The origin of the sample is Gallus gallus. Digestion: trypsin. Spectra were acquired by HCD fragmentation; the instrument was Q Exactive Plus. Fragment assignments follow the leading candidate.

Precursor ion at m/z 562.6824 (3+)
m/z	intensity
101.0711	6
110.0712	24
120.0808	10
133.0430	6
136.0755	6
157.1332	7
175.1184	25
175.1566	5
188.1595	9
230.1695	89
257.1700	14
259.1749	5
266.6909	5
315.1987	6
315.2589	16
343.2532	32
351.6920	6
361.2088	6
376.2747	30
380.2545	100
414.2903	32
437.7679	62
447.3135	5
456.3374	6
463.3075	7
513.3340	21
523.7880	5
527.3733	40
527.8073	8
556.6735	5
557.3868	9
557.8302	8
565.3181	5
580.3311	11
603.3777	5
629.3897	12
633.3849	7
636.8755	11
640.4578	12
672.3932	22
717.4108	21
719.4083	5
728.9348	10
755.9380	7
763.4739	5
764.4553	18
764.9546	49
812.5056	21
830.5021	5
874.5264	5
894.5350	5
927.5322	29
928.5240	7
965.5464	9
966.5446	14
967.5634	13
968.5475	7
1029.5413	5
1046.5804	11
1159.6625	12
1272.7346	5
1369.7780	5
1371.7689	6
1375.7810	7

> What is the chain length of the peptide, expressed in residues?
Residues: 11.

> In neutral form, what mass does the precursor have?
It is 1685.025 Da, since (m/z − 1.00728) × 3 gives that value.

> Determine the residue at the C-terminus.
Arginine, written R.

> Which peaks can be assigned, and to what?
175.1184 -> y1 +R; 266.6909 -> y2++ +K(+229.16); 380.2545 -> y4++ +IN; 874.5264 -> y5 +D; 437.7679 -> y5++; 1046.5804 -> y7 +GD; 523.7880 -> y7++; 1159.6625 -> y8 +I; 580.3311 -> y8++; 1272.7346 -> y9 +I; 636.8755 -> y9++; 672.3932 -> y10++ +A; 343.2532 -> b1 +(+229.16)-L; 414.2903 -> b2 +A; 527.3733 -> b3 +I; 640.4578 -> b4 +I; 812.5056 -> b6 +GD; 927.5322 -> b7 +D; 629.3897 -> y3-NH3; 315.1987 -> y3-NH3++; 1029.5413 -> y7-NH3; 315.2589 -> a1; 556.6735 -> precursor-H2O+++; 230.1695 -> whole tag

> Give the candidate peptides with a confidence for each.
{"(+229.16)-LAIIGDDINK(+229.16)R": 0.99}